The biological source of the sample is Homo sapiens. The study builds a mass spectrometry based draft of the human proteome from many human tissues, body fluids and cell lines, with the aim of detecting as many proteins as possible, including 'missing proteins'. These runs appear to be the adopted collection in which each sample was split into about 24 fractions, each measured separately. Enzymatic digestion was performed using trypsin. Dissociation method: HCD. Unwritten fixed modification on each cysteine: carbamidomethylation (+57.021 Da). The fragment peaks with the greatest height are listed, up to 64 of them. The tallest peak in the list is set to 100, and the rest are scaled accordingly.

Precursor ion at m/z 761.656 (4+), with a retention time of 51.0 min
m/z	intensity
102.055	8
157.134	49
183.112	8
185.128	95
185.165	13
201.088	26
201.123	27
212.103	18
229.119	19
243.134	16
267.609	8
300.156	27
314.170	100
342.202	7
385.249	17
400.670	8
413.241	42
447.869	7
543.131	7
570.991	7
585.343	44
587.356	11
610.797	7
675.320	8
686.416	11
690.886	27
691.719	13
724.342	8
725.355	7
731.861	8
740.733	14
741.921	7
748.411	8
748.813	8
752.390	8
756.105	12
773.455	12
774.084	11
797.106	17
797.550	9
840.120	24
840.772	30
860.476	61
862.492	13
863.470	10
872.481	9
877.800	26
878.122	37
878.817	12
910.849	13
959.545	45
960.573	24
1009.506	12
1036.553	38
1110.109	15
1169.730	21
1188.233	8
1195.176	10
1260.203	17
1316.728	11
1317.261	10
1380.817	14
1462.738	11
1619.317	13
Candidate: LAEVLEAVM(ox)PHLDQTPNPLVSSVFHRK
Posterior probability: 90%
Mods: oxidation on M9
Formula: C136H219N37O40S
Calculated mass: 3042.5961 Da
Cleavages seen: 10 of 26
Observed mass: 3042.595 Da
Residues whose order the peaks leave open: L1-A2, L5-M9, P10-T15, P16-N17, P18-L19, V23-K27
Peak assignments:
102.055  imm. E
157.134  a2
185.128  b2
201.088  int. AE
201.123  int. EV-28
212.103  int. PN
229.119  int. EV
243.134  int. LE
300.156  int. AEV
314.170  b3
342.202  int. EVL
385.249  a4
413.241  b4
585.343  y10^2
686.416  y5
690.886  y12^2
773.455  y6
860.476  y7
877.800  y23^3
959.545  y8
1036.553  y18^2